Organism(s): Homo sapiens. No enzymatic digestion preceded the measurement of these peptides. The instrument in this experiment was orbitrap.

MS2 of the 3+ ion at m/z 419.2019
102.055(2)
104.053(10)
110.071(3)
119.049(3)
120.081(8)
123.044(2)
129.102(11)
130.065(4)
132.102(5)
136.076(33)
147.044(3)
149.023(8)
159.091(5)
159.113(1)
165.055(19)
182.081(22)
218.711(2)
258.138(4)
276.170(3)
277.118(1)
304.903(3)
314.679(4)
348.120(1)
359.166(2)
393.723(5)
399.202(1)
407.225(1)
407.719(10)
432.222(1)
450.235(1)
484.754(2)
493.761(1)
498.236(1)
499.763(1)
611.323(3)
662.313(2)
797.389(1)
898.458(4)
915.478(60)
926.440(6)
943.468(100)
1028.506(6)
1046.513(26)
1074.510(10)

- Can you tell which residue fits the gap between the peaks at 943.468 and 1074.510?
  Difference 131.042, in line with methionine (M) (residue mass 131.040).

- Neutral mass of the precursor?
  1254.584 Da = 3 × (m/z − 1.00728).

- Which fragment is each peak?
  y1 182.08, b3 359.17, b4^2+ 258.14, b5^2+ 314.68, b6^2+ 407.72, b7 943.47, b8 1074.51, b4-NH3 498.24, b5-NH3 611.32, b6-NH3^2+ 399.20, b7-NH3 926.44, a7 915.48, a8 1046.51, imm E 102.06, imm M 104.05, imm Y 136.08, imm W 159.09

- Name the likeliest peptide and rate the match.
  RSDRLWEMY
Estimated probability: 0.99

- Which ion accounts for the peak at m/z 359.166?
  The ion at m/z 359.166 is b3, corresponding to the first 3 residues (RSD), charge 1+.